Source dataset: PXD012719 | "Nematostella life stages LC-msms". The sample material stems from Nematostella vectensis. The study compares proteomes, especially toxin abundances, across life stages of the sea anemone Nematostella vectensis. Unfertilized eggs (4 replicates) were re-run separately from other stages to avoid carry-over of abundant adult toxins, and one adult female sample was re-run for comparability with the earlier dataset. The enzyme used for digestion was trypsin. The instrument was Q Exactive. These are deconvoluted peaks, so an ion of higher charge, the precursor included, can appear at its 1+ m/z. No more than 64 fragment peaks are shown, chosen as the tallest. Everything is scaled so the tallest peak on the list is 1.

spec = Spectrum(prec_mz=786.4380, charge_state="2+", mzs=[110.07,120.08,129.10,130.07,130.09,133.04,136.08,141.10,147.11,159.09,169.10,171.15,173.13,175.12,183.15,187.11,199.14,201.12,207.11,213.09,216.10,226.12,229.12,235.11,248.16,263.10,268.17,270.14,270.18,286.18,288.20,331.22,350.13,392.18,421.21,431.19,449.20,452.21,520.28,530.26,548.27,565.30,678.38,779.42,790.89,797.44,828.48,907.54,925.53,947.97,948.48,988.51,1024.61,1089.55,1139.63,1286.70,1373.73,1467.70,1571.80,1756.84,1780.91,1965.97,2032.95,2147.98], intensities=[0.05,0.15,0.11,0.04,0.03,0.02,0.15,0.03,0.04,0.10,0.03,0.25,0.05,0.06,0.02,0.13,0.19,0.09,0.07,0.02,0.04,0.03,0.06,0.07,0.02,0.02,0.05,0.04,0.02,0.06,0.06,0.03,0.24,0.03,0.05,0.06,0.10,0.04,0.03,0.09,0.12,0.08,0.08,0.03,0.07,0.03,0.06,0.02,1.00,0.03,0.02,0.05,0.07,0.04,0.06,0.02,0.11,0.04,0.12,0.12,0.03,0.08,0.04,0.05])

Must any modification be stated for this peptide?
No, none to report.

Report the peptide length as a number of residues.
Residue count: 14.

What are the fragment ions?
147.11: y_1, 248.16: y_2, 828.48: y_7, 925.53: y_8, 1024.61: y_9, 1139.63: y_10, 1286.70: y_11, 1373.73: y_12, 199.14: b_2, 286.18: b_3, 548.27: b_5, 129.10: y_1-H2O, 130.09: y_1-NH3, 268.17: b_3-H2O, 530.26: b_5-H2O, 171.15: a_2, 520.28: a_5, 169.10: int(VS-H2O), 187.11: int(VS), 207.11: int(SF-CO), 226.12: int(PQ), 235.11: int(SF), 263.10: int(FD), 350.13: int(SFD), 449.20: int(VSFD), 452.21: int(PPQE), 565.30: int(PPQEI), 678.38: int(PPQEIL), 120.08: imm. F

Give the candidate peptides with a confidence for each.
* VVSFDVPPQEILTK (very strong, 99%)